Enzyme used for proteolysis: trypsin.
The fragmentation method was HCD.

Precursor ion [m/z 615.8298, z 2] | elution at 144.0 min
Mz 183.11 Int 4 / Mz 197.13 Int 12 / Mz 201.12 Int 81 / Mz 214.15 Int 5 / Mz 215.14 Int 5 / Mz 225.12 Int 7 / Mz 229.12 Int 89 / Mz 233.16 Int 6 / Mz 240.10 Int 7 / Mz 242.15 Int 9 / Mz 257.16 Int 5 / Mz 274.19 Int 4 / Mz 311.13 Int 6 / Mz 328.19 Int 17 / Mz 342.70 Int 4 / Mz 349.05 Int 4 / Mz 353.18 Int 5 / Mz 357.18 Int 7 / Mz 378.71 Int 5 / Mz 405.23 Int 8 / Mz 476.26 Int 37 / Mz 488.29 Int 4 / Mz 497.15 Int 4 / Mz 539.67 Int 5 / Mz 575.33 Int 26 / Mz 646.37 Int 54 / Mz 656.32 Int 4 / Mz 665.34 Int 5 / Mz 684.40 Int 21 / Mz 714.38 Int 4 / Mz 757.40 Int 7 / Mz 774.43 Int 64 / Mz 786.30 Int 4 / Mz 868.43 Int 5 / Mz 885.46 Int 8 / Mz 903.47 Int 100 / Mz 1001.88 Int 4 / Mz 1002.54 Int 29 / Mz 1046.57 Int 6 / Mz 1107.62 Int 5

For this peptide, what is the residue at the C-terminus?
R = arginine.

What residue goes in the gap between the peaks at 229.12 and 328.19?
With a residue mass of 99.07, valine (V) matches the gap of 99.07.

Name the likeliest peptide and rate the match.
DLVEQAVAMVR, almost certain

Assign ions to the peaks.
201.12 a2 | 229.12 b2 | 242.15 AVA internal | 257.16 y2-NH3 | 274.19 y2 | 328.19 b3 | 357.18 VEQ internal | 405.23 y3 | 476.26 y4 | 575.33 y5 | 646.37 y6 | 656.32 b6 | 757.40 y7-NH3 | 774.43 y7 | 885.46 y8-H2O | 903.47 y8 | 1002.54 y9

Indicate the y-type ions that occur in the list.
y2, y3, y4, y5, y6, y7, y8 and y9.

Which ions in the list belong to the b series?
b2, b3 and b6.

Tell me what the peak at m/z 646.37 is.
It is y6 at m/z 646.37: the last 6 residues (AVAMVR), charge 1+.